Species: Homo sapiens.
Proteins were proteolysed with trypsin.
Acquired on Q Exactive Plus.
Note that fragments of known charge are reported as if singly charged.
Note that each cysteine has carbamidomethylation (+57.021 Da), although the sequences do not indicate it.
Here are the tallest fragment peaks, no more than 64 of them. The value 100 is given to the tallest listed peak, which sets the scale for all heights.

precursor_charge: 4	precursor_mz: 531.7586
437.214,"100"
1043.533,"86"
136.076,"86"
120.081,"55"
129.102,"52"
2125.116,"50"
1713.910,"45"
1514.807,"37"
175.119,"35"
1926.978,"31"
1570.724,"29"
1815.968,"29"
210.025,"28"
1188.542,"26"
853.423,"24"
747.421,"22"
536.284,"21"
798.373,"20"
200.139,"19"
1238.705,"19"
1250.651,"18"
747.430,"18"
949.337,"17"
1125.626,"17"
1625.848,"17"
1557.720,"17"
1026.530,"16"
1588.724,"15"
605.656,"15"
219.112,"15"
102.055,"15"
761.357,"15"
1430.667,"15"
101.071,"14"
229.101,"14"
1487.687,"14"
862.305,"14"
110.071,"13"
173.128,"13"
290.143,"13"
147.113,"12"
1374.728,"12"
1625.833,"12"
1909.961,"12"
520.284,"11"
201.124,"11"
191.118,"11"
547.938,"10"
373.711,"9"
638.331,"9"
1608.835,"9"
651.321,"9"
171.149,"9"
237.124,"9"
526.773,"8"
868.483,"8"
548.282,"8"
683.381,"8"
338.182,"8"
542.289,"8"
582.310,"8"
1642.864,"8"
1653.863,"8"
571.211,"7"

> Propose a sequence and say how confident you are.
AKYWSTNAHEIEGTVFDR
Match probability: 0.99
Other contenders: nothing close

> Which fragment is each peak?
* 175.119 = y1
* 290.143 = y2
* 437.214 = y3
* 219.112 = y3^2
* 536.284 = y4
* 200.139 = b2
* 1188.542 = b10
* 651.321 = b11^2
* 1430.667 = b12
* 1487.687 = b13
* 1588.724 = b14
* 1557.720 = y14-H2O
* 1570.724 = b14-H2O
* 102.055 = immonium E
* 110.071 = immonium H
* 120.081 = immonium F
* 136.076 = immonium Y

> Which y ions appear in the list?
y1, y2, y3 and y4.

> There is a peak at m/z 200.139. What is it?
The m/z 200.139 peak is b2, meaning the first 2 residues (AK), charge 1+.

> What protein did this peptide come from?
Oxysterol-binding protein-related protein 3 (OSBPL3, Q9H4L5), residues 725 to 742.

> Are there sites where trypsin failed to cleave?
Missed cleavage count: 1; located after K2.